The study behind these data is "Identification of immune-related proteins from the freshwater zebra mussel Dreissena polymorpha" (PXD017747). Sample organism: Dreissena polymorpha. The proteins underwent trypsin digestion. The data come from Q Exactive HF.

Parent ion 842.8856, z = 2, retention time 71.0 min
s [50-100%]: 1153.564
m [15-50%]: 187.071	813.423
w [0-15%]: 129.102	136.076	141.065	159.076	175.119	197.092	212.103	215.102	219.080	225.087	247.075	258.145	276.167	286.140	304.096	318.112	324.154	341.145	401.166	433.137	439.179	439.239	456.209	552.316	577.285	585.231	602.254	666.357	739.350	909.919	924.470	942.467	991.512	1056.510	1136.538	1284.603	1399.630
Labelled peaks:
- 175.12: y1 +R
- 276.17: y2 +T
- 552.32: y4 +IY
- 666.36: y5 +N
- 813.42: y6 +F
- 942.47: y7 +E
- 1056.51: y8 +N
- 1153.56: y9 +P
- 577.29: y9^2+
- 1284.60: y10 +M
- 1399.63: y11 +D
- 187.07: b2 +GE
- 286.14: b3 +V
- 401.17: b4 +D
- 1136.54: y9-NH3
- 159.08: a2
- 258.15: a3
- 212.10: internal PN
- 215.10: internal VD
- 219.08: internal DM-CO
- 247.08: internal DM
- 341.15: internal PNE
- 602.25: internal PNEFN
- 136.08: Imm-Y
Peptide candidates:
- GEVDMPNEFNIYTR, very strong, 99%
Modified residues: none | Formula: C73H109N19O25S | Monoisotopic mass: 1683.7563 Da | Mass error: +0.2 ppm | Explained intensity: 76% | Bond coverage: 11 of 13 | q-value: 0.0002 | Order not fixed by the main ion series: G1-E2, I11-Y12